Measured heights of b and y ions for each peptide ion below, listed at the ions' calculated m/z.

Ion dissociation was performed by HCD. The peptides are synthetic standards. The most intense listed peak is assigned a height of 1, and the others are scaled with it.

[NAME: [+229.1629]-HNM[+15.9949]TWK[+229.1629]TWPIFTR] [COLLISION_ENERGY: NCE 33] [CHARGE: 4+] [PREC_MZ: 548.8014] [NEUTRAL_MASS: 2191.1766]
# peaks
pico 633.372 intens. 1.00 <y5>
pico 314.657 intens. 0.22 <b3^2+>
pico 639.382 intens. 0.22 <y8^2+>
pico 424.902 intens. 0.20 <b6^3+>
pico 458.585 intens. 0.18 <b7^3+>
pico 317.190 intens. 0.17 <y5^2+>
pico 423.235 intens. 0.17 <y3>
pico 241.140 intens. 0.16 <b2^2+>
pico 732.422 intens. 0.14 <y9^2+>
pico 536.319 intens. 0.13 <y4>
pico 687.374 intens. 0.13 <b7^2+>
pico 365.181 intens. 0.12 <b4^2+>
pico 367.229 intens. 0.12 <b1>
pico 782.945 intens. 0.10 <y10^2+>
pico 481.272 intens. 0.08 <b2>
pico 636.850 intens. 0.08 <b6^2+>
pico 920.499 intens. 0.06 <y7>
pico 175.119 intens. 0.05 <y1>
pico 819.451 intens. 0.05 <y6>
pico 268.663 intens. 0.04 <y4^2+>
pico 520.611 intens. 0.04 <b8^3+>
pico 729.355 intens. 0.04 <b4>
pico 780.413 intens. 0.04 <b8^2+>
pico 410.229 intens. 0.03 <y6^2+>
pico 458.221 intens. 0.02 <b5^2+>
pico 628.307 intens. 0.02 <b3>
pico 276.167 intens. 0.01 <y2>

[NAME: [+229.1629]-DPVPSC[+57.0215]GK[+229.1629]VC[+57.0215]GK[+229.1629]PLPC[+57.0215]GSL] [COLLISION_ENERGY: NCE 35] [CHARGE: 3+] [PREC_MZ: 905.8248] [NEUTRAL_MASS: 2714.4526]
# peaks
pico 345.197 intens. 1.00 <b1>
pico 533.239 intens. 0.39 <y5>
pico 541.318 intens. 0.27 <b3>
pico 1088.078 intens. 0.21 <y16^2+>
pico 1186.139 intens. 0.15 <y18^2+>
pico 442.250 intens. 0.12 <b2>
pico 650.360 intens. 0.11 <b8^2+>
pico 743.376 intens. 0.09 <y7>
pico 987.049 intens. 0.08 <b12^2+>
pico 436.186 intens. 0.07 <y4>
pico 1092.118 intens. 0.07 <b14^2+>
pico 725.403 intens. 0.05 <b5>
pico 779.910 intens. 0.05 <b10^2+>
pico 1317.686 intens. 0.05 <y10>
pico 579.331 intens. 0.04 <y9^2+>
pico 1157.655 intens. 0.04 <y9>
pico 646.323 intens. 0.03 <y6>
pico 699.894 intens. 0.03 <b9^2+>
pico 219.134 intens. 0.02 <y2>

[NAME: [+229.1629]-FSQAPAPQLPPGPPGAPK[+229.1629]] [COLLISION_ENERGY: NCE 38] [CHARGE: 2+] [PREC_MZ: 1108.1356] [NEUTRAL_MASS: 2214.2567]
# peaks
pico 473.328 intens. 1.00 <y2>
pico 663.366 intens. 0.90 <b4>
pico 1046.620 intens. 0.83 <y9>
pico 592.329 intens. 0.60 <b3>
pico 831.456 intens. 0.58 <b6>
pico 795.493 intens. 0.50 <y6>
pico 852.514 intens. 0.46 <y7>
pico 1056.568 intens. 0.42 <b8>
pico 523.813 intens. 0.35 <y9^2+>
pico 949.567 intens. 0.29 <y8>
pico 1169.652 intens. 0.29 <b9>
pico 698.440 intens. 0.23 <y5>
pico 464.271 intens. 0.18 <b2>
pico 377.239 intens. 0.15 <b1>
pico 760.419 intens. 0.12 <b5>
pico 376.276 intens. 0.11 <y1>
pico 544.366 intens. 0.08 <y3>
pico 601.387 intens. 0.08 <y4>
pico 1159.704 intens. 0.04 <y10>
pico 1384.815 intens. 0.04 <y12>
pico 692.911 intens. 0.02 <y12^2+>
pico 580.355 intens. 0.01 <y10^2+>
pico 1266.704 intens. 0.01 <b10>

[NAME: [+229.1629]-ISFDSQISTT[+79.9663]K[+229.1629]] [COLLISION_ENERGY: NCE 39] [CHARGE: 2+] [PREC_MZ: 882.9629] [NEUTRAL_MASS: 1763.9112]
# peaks
pico 376.276 intens. 1.00 <y1>
pico 692.382 intens. 0.83 <b4>
pico 343.254 intens. 0.67 <b1>
pico 907.472 intens. 0.51 <b6>
pico 430.286 intens. 0.35 <b2>
pico 779.414 intens. 0.25 <b5>
pico 1020.556 intens. 0.23 <b7>
pico 577.355 intens. 0.14 <b3>
pico 1107.588 intens. 0.14 <b8>

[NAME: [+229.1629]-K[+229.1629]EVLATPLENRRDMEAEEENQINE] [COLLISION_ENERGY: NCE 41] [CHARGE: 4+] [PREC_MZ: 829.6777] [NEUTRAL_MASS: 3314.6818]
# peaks
pico 358.739 intens. 1.00 <b2^2+>
pico 550.858 intens. 0.88 <b6^2+>
pico 500.334 intens. 0.64 <b5^2+>
pico 464.815 intens. 0.61 <b4^2+>
pico 408.273 intens. 0.60 <b3^2+>
pico 938.488 intens. 0.46 <b20^3+>
pico 262.103 intens. 0.36 <y2>
pico 294.218 intens. 0.26 <b1^2+>
pico 661.058 intens. 0.24 <b13^3+>
pico 814.446 intens. 0.22 <b17^3+>
pico 148.060 intens. 0.20 <y1>
pico 720.447 intens. 0.20 <b9^2+>
pico 981.174 intens. 0.18 <b21^3+>
pico 857.460 intens. 0.17 <b18^3+>
pico 900.474 intens. 0.17 <b19^3+>
pico 587.428 intens. 0.16 <b1>
pico 655.926 intens. 0.14 <b8^2+>
pico 747.752 intens. 0.14 <b15^3+>
pico 1100.708 intens. 0.14 <b6>
pico 999.660 intens. 0.10 <b5>
pico 777.469 intens. 0.09 <b10^2+>
pico 716.471 intens. 0.07 <b2>

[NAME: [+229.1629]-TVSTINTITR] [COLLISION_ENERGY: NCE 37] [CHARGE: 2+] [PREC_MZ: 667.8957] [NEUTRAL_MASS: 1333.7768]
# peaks
pico 618.366 intens. 1.00 <b4>
pico 905.505 intens. 0.88 <y8>
pico 1004.573 intens. 0.85 <y9>
pico 845.493 intens. 0.82 <b6>
pico 731.450 intens. 0.81 <b5>
pico 175.119 intens. 0.78 <y1>
pico 946.541 intens. 0.77 <b7>
pico 331.218 intens. 0.58 <b1>
pico 430.286 intens. 0.37 <b2>
pico 1160.672 intens. 0.35 <b9>
pico 818.473 intens. 0.28 <y7>
pico 517.318 intens. 0.26 <b3>
pico 717.425 intens. 0.22 <y6>
pico 1059.625 intens. 0.18 <b8>
pico 276.167 intens. 0.16 <y2>
pico 604.341 intens. 0.15 <y5>
pico 490.298 intens. 0.13 <y4>
pico 389.251 intens. 0.08 <y3>

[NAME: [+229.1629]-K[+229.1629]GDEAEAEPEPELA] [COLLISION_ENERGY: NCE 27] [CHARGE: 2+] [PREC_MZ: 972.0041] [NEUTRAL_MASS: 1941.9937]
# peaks
pico 757.891 intens. 1.00 <b10^2+>
pico 429.234 intens. 0.82 <y4>
pico 870.938 intens. 0.66 <b12^2+>
pico 644.843 intens. 0.55 <b8^2+>
pico 1288.678 intens. 0.53 <b8>
pico 655.330 intens. 0.47 <y6>
pico 927.480 intens. 0.44 <b13^2+>
pico 1514.774 intens. 0.17 <b10>
pico 693.369 intens. 0.14 <b9^2+>
pico 759.477 intens. 0.12 <b3>
pico 1159.636 intens. 0.11 <b7>
pico 1088.599 intens. 0.08 <b6>
pico 806.417 intens. 0.07 <b11^2+>
pico 580.322 intens. 0.06 <b7^2+>
pico 203.139 intens. 0.04 <y2>
pico 587.428 intens. 0.04 <b1>
pico 888.519 intens. 0.04 <b4>
pico 784.372 intens. 0.03 <y7>
pico 959.556 intens. 0.03 <b5>
pico 332.182 intens. 0.01 <y3>
pico 558.277 intens. 0.01 <y5>
pico 855.409 intens. 0.01 <y8>

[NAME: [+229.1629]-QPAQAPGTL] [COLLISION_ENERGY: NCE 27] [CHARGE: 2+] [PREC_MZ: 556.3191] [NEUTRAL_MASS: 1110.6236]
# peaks
pico 725.414 intens. 1.00 <b5>
pico 387.224 intens. 0.56 <y4>
pico 654.377 intens. 0.24 <b4>
pico 358.229 intens. 0.09 <b1>
pico 233.150 intens. 0.07 <y2>
pico 458.261 intens. 0.07 <y5>
pico 526.319 intens. 0.05 <b3>
pico 879.489 intens. 0.05 <b7>
pico 290.171 intens. 0.02 <y3>
pico 980.536 intens. 0.02 <b8>
pico 132.102 intens. 0.01 <y1>

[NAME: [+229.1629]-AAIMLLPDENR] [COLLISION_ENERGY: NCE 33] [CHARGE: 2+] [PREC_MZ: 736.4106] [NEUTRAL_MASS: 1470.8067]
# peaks
pico 418.204 intens. 1.00 <y3>
pico 729.453 intens. 0.93 <b5>
pico 842.537 intens. 0.71 <b6>
pico 289.162 intens. 0.63 <y2>
pico 372.244 intens. 0.62 <b2>
pico 485.328 intens. 0.59 <b3>
pico 616.369 intens. 0.58 <b4>
pico 301.207 intens. 0.45 <b1>
pico 630.284 intens. 0.39 <y5>
pico 987.493 intens. 0.30 <y8>
pico 175.119 intens. 0.28 <y1>
pico 1171.614 intens. 0.23 <y10>
pico 1054.617 intens. 0.21 <b8>
pico 743.368 intens. 0.20 <y6>
pico 856.452 intens. 0.20 <y7>
pico 1100.577 intens. 0.17 <y9>
pico 1183.659 intens. 0.09 <b9>
pico 1297.702 intens. 0.04 <b10>
pico 533.231 intens. 0.02 <y4>